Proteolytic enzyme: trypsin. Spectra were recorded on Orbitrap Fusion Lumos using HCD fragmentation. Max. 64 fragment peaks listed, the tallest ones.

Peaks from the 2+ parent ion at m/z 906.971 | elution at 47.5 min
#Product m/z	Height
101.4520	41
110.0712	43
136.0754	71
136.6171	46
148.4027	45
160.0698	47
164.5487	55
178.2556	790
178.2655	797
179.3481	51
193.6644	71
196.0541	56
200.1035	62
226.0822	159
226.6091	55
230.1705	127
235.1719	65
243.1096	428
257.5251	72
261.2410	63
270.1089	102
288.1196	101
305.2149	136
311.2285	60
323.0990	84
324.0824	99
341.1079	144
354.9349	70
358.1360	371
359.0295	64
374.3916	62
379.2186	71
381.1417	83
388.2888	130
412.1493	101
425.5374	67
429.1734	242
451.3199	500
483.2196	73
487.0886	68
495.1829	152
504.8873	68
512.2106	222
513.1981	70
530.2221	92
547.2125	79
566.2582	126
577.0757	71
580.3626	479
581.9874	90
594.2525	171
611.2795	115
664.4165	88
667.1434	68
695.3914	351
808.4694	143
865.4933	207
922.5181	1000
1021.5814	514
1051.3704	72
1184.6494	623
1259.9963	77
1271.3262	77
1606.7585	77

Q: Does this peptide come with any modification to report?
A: Yes, list a TMTpro tag on K14.

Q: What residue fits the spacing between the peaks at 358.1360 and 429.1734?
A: It works out to 71.0374, which fits alanine (A) (residue mass 71.0371).

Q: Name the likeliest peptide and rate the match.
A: NQDATVYVGGLDEK[+304.2071], 99%

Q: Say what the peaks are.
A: 451.3199 [y1], 580.3626 [y2], 695.3914 [y3], 808.4694 [y4], 865.4933 [y5], 922.5181 [y6], 1021.5814 [y7], 1184.6494 [y8], 243.1096 [b2], 358.1360 [b3], 429.1734 [b4], 530.2221 [b5], 226.0822 [b2-NH3], 341.1079 [b3-NH3], 412.1493 [b4-NH3], 512.2106 [b5-H2O], 513.1981 [b5-NH3], 611.2795 [b6-H2O], 270.1089 [DAT-H2O internal], 288.1196 [DAT internal], 136.0754 [imm. Y], 305.2149 [intact tag]

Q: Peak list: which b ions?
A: b2, b3, b4 and b5.

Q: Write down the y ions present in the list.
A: y1, y2, y3, y4, y5, y6, y7 and y8.

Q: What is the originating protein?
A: Splicing factor 3B subunit 4 (Sf3b4, Q8QZY9), residues 10 to 23.

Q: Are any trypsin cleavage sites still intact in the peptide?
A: No missed sites.